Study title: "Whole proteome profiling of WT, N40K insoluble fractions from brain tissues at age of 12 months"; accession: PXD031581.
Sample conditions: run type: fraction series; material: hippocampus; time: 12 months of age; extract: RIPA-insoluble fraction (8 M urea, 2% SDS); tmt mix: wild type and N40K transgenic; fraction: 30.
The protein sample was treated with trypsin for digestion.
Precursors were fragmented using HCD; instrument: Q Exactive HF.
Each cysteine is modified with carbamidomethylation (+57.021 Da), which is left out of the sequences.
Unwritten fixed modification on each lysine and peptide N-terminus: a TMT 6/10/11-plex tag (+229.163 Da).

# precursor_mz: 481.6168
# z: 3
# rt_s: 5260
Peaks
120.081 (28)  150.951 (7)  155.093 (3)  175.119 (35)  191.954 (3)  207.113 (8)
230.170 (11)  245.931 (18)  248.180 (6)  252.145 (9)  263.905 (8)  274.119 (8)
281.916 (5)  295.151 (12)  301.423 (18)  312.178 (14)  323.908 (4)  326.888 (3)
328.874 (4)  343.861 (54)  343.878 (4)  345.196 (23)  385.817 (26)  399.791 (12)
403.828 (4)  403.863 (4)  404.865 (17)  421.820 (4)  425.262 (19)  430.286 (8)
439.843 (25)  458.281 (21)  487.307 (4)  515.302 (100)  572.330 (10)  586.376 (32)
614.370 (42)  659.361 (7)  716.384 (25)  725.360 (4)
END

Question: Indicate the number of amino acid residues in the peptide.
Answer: The peptide is 11 residues long.

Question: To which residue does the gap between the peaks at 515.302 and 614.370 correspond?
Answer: Peak-to-peak difference 99.068; matches valine (V), residue mass 99.068.

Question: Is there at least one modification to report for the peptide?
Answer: No, none to report.

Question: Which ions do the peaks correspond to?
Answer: {"120.081": "immonium F", "175.119": "y_1", "230.170": "tag ion", "295.151": "y_2-NH3", "312.178": "y_2", "345.196": "b_1", "425.262": "y_3", "430.286": "a_2", "458.281": "b_2", "487.307": "a_3", "515.302": "b_3", "572.330": "y_4", "586.376": "a_4", "614.370": "b_4", "659.361": "y_5", "716.384": "y_6"}

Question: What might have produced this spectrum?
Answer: DLGVLGSFIHR [high]